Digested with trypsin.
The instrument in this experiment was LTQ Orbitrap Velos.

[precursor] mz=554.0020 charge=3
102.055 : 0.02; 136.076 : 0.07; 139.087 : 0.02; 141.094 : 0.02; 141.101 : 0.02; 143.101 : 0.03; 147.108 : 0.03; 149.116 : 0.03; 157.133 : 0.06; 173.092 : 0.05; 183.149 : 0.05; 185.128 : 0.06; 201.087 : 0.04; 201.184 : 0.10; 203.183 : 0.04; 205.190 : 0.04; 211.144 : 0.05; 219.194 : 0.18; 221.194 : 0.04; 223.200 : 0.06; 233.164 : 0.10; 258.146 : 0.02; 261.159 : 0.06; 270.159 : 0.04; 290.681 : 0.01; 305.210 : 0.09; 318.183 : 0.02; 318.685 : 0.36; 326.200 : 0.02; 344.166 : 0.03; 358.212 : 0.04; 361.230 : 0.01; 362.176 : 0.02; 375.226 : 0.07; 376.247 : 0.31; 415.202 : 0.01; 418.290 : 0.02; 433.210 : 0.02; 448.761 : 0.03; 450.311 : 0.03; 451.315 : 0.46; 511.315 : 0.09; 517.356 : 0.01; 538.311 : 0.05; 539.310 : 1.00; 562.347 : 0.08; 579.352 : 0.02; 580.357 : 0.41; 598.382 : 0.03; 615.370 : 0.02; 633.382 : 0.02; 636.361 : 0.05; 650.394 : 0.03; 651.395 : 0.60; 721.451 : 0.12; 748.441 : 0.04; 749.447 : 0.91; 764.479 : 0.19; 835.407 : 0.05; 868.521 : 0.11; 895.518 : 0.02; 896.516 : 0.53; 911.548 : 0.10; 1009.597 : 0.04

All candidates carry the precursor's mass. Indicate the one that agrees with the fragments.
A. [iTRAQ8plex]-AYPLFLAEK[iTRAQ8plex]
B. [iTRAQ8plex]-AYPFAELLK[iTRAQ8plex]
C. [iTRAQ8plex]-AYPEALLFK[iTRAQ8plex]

Candidate A. Counting the matched b and y ions gives 13 for A, 4 for B and 5 for C.

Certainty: 99%
Matched peaks: 102.06 -> immonium E; 136.08 -> immonium Y; 157.13 -> internal LA-CO; 173.09 -> internal AE-CO; 183.15 -> internal PL-CO; 185.13 -> internal LA; 201.09 -> internal AE; 211.14 -> internal PL; 233.16 -> internal LF-CO; 261.16 -> internal LF; 290.68 -> y2^2+; 305.21 -> tag ion; 326.20 -> y3^2+; 358.21 -> internal PLF; 376.25 -> b1; 451.32 -> y1; 511.32 -> a2; 539.31 -> b2; 562.35 -> y2-H2O; 580.36 -> y2; 633.38 -> y3-H2O; 636.36 -> b3; 651.40 -> y3; 721.45 -> a4; 749.45 -> b4; 764.48 -> y4; 868.52 -> a5; 896.52 -> b5; 911.55 -> y5; 1009.60 -> b6